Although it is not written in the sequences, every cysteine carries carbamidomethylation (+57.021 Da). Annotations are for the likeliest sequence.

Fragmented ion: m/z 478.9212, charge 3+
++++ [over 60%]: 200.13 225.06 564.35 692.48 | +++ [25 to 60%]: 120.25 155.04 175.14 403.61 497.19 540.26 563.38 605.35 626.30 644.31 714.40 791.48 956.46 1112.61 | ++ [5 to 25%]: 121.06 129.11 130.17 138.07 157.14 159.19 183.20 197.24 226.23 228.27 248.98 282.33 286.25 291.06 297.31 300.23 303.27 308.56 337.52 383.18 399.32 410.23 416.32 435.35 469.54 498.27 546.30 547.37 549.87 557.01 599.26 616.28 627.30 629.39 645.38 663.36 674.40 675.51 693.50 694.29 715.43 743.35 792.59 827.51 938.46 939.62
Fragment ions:
mz,ion
303.27,y2
416.32,y3
563.38,y4
282.33,y4 2+
692.48,y5
791.48,y6
938.46,y7
225.06,b2
410.23,b4
497.19,b5
644.31,b6
743.35,b7
129.11,y1-H2O
399.32,y3-NH3
546.30,y4-NH3
626.30,b6-H2O
674.40,y11 2+ or y5-H2O
120.25,imm. F
627.30,b6-H2O M+1
645.38,b6 M+1
693.50,y5 M+1
792.59,y6 M+1
Best match: SHANSFVEFLRK
Certainty: confident, 99%
PTMs: none; Chemical formula: C65H99N19O18; Calculated monoisotopic mass: 1433.7415 Da; Explained intensity: 40%; Bond coverage: 8 of 11; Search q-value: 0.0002; Measured neutral mass: 1433.742 Da; Order not shown by the fragments: S1-H2, A3-N4, R11-K12

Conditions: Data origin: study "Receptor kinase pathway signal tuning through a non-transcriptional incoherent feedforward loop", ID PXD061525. In terms of species, the sample is from Arabidopsis thaliana. Cleavage enzyme: trypsin. Acquisition instrument: Orbitrap Fusion. Fragment tolerance: 0.5 m/z.